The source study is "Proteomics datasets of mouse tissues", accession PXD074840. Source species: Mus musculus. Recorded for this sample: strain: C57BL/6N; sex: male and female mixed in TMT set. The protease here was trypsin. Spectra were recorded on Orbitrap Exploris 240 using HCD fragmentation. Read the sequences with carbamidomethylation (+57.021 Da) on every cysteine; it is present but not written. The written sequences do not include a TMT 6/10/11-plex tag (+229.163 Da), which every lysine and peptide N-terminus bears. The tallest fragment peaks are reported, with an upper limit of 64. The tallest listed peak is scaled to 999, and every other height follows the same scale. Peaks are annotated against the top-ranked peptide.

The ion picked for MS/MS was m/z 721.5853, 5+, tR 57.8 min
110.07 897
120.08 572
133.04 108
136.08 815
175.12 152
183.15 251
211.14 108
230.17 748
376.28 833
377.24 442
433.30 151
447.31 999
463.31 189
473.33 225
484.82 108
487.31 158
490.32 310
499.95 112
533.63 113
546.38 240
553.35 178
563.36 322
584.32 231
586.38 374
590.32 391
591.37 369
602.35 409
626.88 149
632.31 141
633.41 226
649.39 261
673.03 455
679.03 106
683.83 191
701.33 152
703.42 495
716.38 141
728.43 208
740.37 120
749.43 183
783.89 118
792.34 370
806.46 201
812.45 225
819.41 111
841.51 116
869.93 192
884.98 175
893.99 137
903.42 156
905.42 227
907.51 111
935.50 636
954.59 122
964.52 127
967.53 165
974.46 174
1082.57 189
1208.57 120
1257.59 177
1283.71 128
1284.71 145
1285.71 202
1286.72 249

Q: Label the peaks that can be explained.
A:
376.28 y1
447.31 y2
546.38 y3
633.41 y4
964.52 y7
484.82 b5^2+
553.35 b6^2+
626.88 b7^2+
499.95 b9^3+
533.63 b10^3+
893.99 b12^2+
967.53 b13^2+
679.03 b14^3+
1082.57 b15^2+
703.42 y5-17
884.98 b12-18^2+
110.07 immonium H
120.08 immonium F
136.08 immonium Y
230.17 cleaved tag

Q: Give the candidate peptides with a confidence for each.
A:
#1 GKPVQHFMNTSTFTEYTVLDESSVAK, high

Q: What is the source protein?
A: All-trans-retinol dehydrogenase [NAD(+)] ADH7 (Adh7, Q64437), residues 134 to 159.

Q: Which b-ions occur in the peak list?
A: b5, b6, b7, b9, b10, b12, b13, b14 and b15.